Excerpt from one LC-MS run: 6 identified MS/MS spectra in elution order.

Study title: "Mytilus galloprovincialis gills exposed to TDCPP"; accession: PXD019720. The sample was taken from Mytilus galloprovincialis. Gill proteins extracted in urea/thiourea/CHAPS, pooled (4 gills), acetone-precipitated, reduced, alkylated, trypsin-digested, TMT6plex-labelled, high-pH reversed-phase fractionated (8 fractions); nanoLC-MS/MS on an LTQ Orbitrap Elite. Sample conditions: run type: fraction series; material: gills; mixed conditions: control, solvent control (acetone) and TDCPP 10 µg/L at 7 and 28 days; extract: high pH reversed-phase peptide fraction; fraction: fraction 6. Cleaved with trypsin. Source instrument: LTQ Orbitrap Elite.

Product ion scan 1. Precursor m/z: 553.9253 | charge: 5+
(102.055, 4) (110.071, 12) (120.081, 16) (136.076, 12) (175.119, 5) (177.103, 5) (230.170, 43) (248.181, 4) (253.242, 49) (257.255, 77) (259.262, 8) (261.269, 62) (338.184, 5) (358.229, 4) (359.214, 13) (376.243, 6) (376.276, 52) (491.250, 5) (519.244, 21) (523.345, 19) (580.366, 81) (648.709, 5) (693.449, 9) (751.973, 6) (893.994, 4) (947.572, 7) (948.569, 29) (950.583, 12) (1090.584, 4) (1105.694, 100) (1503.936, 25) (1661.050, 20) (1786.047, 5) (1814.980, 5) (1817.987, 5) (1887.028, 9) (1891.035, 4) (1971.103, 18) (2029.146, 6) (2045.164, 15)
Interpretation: (tmt)-K(tmt)RPTENEK(tmt)DGETIGFK(tmt)
Certainty: 90%
Calculated monoisotopic mass: 2764.5895 Da | Bond coverage: 5 of 15
Fragment ions: 580.366 is y3 | 376.276 is y1 | 230.170 is tag ion | 523.345 is y2 | 120.081 is immonium F | 693.449 is y4 | 1786.047 is b9 | 102.055 is immonium E

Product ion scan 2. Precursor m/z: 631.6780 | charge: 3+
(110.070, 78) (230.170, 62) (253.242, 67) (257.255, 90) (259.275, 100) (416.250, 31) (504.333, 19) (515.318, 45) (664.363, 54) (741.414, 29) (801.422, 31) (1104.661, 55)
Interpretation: (tmt)-WVPEITHHC(cam)QK(tmt)
Certainty: 99%
Calculated monoisotopic mass: 1892.0133 Da | Bond coverage: 6 of 10
Fragment ions: 110.070 is immonium H | 230.170 is tag ion | 664.363 is y3 | 515.318 is b2 | 416.250 is b1 | 801.422 is y4 | 741.414 is b4 | 504.333 is y2

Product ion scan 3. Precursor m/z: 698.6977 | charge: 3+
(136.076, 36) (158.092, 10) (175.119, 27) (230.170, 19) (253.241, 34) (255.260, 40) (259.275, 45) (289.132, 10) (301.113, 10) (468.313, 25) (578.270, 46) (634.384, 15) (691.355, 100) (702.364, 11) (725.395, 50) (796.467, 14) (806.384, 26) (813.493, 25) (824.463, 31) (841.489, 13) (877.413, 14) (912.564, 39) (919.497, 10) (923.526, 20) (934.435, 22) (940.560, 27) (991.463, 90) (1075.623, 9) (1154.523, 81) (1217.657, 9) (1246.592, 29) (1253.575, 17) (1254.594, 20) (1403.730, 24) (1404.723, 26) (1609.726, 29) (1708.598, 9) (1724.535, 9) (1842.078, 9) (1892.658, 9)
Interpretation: (tmt)-VRPC(cam)VVYGGADIGSQMR
Certainty: 99%
Calculated monoisotopic mass: 2093.0713 Da | Bond coverage: 10 of 16
Fragment ions: 691.355 is y6 | 991.463 is y10 | 1154.523 is y11 | 725.395 is b4-NH3 | 578.270 is y5 | 912.564 is a6 | 136.076 is immonium Y | 824.463 is b5-NH3 | 1609.726 is y15 | 940.560 is b6 | 175.119 is y1 | 806.384 is y7 | 1404.723 is b11 isotope | 813.493 is a5 | 468.313 is b2-NH3 | 1403.730 is b11 | 934.435 is y9 | 923.526 is b6-NH3 | 230.170 is tag ion | 1253.575 is y12 | 877.413 is y8 | 841.489 is b5 | 702.364 is b11++ | 158.092 is y1-NH3 | 301.113 is internal GGAD | 289.132 is y2-NH3 | 1217.657 is b9

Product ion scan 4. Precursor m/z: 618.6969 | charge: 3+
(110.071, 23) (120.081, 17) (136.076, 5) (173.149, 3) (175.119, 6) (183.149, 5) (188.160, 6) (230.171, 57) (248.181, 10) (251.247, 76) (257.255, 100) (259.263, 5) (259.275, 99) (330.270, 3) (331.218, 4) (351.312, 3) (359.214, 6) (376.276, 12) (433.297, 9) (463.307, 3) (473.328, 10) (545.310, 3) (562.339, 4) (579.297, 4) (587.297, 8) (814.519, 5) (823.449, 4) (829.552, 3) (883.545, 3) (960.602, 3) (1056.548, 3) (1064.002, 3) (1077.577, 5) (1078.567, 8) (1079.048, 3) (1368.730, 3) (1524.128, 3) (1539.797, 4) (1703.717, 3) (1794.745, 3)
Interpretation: (tmt)-K(tmt)IEMANFEGK(tmt)
Certainty: 90%
Calculated monoisotopic mass: 1853.0689 Da | Bond coverage: 6 of 9
Fragment ions: 230.171 is tag ion | 120.081 is immonium F | 376.276 is y1 | 433.297 is y2 | 562.339 is y3 | 823.449 is y5 | 960.602 is b4 | 545.310 is y3-NH3 | 829.552 is b3

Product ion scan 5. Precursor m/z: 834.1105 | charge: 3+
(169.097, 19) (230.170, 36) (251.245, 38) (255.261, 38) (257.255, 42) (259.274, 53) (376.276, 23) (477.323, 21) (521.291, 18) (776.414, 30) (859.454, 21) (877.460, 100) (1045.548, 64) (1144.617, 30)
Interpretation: (tmt)-SFGPTGTPAVIIDC(cam)GTGYTK(tmt)
Certainty: 90%
Calculated monoisotopic mass: 2499.3085 Da | Bond coverage: 7 of 19
Fragment ions: 877.460 is b7 | 1045.548 is b9 | 230.170 is tag ion | 776.414 is b6 | 1144.617 is b10 | 376.276 is y1 | 477.323 is y2 | 859.454 is b7-H2O | 169.097 is internal PA | 521.291 is b3

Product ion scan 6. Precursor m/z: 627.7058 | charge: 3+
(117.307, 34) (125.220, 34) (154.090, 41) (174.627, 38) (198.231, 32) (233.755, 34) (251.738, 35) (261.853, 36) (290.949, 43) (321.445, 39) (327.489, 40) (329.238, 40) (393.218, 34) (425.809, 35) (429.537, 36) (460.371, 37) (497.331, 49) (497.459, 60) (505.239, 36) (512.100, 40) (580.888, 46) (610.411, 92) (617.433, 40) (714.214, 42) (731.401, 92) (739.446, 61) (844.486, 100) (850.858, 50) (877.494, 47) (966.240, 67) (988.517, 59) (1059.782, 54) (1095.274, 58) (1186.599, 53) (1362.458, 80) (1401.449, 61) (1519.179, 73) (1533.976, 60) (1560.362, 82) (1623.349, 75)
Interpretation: (tmt)-VPALEGQLIILASGDR
Certainty: 90%
Calculated monoisotopic mass: 1880.0934 Da | Bond coverage: 7 of 15
Fragment ions: 844.486 is y8 | 731.401 is y7 | 610.411 is b4 | 739.446 is b5 | 497.331 is b3 | 329.238 is b1 | 505.239 is y5